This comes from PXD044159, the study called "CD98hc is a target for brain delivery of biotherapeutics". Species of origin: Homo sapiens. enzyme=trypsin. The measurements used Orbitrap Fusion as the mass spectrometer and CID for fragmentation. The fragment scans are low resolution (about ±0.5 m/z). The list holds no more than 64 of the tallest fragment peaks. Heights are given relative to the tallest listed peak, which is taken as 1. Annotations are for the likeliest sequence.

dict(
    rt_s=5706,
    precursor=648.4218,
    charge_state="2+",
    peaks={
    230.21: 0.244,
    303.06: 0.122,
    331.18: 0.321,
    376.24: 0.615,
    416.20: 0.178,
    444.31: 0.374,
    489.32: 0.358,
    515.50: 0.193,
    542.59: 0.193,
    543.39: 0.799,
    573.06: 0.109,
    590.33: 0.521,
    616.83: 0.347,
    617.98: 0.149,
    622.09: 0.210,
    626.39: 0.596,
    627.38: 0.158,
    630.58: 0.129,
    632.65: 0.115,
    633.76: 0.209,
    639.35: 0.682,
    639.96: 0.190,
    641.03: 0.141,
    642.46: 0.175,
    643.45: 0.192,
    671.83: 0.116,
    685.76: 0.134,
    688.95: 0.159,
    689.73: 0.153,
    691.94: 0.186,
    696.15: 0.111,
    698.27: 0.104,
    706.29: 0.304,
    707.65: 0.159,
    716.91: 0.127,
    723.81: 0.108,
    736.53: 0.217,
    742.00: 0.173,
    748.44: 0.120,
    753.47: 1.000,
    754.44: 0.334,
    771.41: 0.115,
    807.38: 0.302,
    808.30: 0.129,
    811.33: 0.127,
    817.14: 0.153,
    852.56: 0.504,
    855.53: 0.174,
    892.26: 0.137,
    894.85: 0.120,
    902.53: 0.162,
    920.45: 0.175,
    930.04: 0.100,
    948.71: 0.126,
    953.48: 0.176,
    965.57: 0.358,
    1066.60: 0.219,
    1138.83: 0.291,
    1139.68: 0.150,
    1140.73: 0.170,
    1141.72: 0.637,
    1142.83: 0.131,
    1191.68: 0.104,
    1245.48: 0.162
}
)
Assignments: 376.24 -> y1, 489.32 -> y2, 590.33 -> y3, 753.47 -> y4, 852.56 -> y5, 965.57 -> y6, 331.18 -> b1, 444.31 -> b2, 543.39 -> b3, 706.29 -> b4, 807.38 -> b5, 920.45 -> b6, 902.53 -> b6-H2O, 416.20 -> a2, 639.35 -> prec-H2O^2, 754.44 -> y4+i, 808.30 -> b5+i
Candidate sequences: {"[TMT6plex]-TLVYTIK[TMT6plex]": 0.98}
PTMs: a TMT 6/10/11-plex tag on the N-terminus and a TMT 6/10/11-plex tag on K7
Formula: C56[13C]8H108N10[15N]2O15
Calculated mass: 1294.8266 Da
Intensity explained: 46%
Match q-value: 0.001
Protein: Metalloproteinase inhibitor 3 (TIMP3, P35625)
Species: Homo sapiens
Termini: one end was not made by the enzyme
Stretches of unproven order: none